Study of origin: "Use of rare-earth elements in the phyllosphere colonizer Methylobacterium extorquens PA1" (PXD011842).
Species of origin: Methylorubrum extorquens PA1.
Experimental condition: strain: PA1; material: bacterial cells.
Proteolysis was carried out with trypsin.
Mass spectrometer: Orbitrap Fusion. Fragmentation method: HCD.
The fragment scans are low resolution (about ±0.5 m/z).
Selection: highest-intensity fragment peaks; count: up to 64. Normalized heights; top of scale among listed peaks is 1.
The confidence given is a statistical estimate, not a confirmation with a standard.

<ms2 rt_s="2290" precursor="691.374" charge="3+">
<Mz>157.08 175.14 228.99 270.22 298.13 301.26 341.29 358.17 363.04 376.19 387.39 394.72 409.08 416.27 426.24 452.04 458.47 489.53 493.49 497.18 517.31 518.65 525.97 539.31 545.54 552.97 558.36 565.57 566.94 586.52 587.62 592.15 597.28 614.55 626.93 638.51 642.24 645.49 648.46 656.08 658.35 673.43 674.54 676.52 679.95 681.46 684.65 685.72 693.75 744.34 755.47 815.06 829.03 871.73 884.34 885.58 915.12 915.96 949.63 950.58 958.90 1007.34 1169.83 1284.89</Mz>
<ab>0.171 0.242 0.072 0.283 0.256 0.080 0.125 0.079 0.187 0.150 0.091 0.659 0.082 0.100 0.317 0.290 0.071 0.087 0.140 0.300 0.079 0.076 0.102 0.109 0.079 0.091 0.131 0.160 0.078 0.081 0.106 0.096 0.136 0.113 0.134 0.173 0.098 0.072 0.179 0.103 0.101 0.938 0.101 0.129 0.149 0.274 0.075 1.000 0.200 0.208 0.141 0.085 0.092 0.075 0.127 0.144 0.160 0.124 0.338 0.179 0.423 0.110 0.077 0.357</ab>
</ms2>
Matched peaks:
  175.14 y1 +R
  416.27 y3 +IQ
  545.54 y4 +E
  394.72 y6++ +SR
  915.12 y16++
  958.90 y17++ +S
  341.29 b3 +RSP
  270.22 b5++ +VV
  638.51 b6 +V
  1169.83 b11
  1284.89 b12 +D
  829.03 b15++ +SRE
  949.63 b17++ +IQ
  684.65 y5-NH3
  755.47 b14-H2O++
  885.58 b16++ or y7-H2O
  685.72 parent-H2O+++
Ranking: {"RSPVVVLTTTDDSREIQR": "firm"}
Molecular formula: C86H150N28O31
Calculated monoisotopic mass: 2071.1022 Da
Explained intensity: 39%
Organism: Methylorubrum extorquens
Measured neutral mass: 2071.100 Da